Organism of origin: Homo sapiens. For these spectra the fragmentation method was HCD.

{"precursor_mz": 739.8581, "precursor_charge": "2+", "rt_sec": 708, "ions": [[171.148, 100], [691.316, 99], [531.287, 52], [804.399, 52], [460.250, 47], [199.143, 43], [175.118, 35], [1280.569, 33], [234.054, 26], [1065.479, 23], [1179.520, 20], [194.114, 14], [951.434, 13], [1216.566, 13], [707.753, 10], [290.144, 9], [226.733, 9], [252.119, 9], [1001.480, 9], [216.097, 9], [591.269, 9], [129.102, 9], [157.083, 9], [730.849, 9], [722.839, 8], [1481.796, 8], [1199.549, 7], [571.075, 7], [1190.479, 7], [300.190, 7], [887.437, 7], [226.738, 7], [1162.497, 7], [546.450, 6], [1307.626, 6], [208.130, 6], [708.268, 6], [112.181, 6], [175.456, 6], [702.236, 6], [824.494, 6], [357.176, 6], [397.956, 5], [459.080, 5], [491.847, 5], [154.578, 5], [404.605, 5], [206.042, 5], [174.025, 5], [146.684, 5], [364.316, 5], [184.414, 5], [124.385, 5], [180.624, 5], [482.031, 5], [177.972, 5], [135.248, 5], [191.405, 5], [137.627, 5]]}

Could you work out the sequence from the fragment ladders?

The precursor appears at m/z 739.8581 with charge 2+; its neutral mass is 1477.702 Da.

The y ladder begins at 19.018 (water plus a proton) and is read from the C-terminus:
y1 175.118: +156.100 = R
y2 290.144: +115.026 = D
y4 460.250: +170.106 = a gap (could be A + V, or G + L/I, in either order)
y5 531.287: +71.037 = A
y6 691.316: +160.029 = C(+57.02)
y7 804.399: +113.083 = L/I
y8 951.434: +147.035 = M(+15.99)
y9 1065.479: +114.045 = N
y10 1179.520: +114.041 = N
y11 1280.569: +101.049 = T
Delta mass, final y ion to intact peptide (MH+): 198.14 = a mass that would fit V + V

Here is the b series, read from the N-terminus and starting from a proton (1.007):
b2 199.143: +198.136 = a mass that would fit V + V
b3 300.190: +101.047 = T

The steps fix (198.136 Da)TNNM(ox)LC(cam)A(170.106 Da)DR, where a mass stands for residues that they leave open. Each L may be isoleucine.

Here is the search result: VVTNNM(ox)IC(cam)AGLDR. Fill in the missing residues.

- VV: calculated 198.137, observed 198.136
- GL: calculated 170.106, observed 170.106
The peptide's calculated mass is 1477.702 Da.

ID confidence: very high
Ions assigned: 171.148: a2, 175.118: y1, 199.143: b2, 216.097: internal-TN, 290.144: y2, 300.190: b3, 357.176: internal-AGLD, 460.250: y4, 531.287: y5, 691.316: y6, 730.849: parent-H2O++, 804.399: y7, 887.437: y8-CH4SO, 951.434: y8, 1001.480: y9-CH4SO, 1065.479: y9, 1162.497: y10-NH3, 1179.520: y10, 1216.566: y11-CH4SO, 1280.569: y11